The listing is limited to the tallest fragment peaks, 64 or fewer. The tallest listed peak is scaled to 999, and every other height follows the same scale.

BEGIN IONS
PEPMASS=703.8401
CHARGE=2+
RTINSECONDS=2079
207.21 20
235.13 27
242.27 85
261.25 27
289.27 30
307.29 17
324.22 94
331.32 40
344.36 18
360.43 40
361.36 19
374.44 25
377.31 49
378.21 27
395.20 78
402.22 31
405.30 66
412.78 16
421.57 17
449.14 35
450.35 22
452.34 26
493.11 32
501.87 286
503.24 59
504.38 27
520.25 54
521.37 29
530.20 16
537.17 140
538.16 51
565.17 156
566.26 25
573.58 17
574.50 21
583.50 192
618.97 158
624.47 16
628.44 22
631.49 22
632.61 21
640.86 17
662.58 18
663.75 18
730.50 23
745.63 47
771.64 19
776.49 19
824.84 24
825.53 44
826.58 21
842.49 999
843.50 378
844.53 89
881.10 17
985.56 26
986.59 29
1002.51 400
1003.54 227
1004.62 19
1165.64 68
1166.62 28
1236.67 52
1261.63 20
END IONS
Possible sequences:
#1 GIAYC(cam)PNQENLK: 99%
Elemental formula: C60H95N17O20S
Precursor error: -0.3 ppm
Share of listed intensity explained: 72%
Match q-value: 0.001
Measured neutral mass: 1405.666 Da
Termini: one end was not made by the enzyme
Peak labels:
b3 242.27
y3 374.44
a4 377.31
b4 405.30
y8 2+ 501.87
y4 503.24
y4 isotope 504.38
b5 565.17
b5 isotope 566.26
y9 2+ 583.50
y10 2+ 618.97
y5 631.49
b7 776.49
y7-NH3 825.53
y7-NH3 isotope 826.58
y7 842.49
y7 isotope 843.50
y8-NH3 985.56
y8 1002.51
y8 isotope 1003.54
y9 1165.64
y9 isotope 1166.62
y10 1236.67

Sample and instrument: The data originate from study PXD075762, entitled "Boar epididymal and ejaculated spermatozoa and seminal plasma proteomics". The analysed material came from Sus scrofa domesticus. Digestion protease: trypsin. Spectra from LTQ Orbitrap Velos, fragmentation method CID. Fragment tolerance: 0.5 m/z.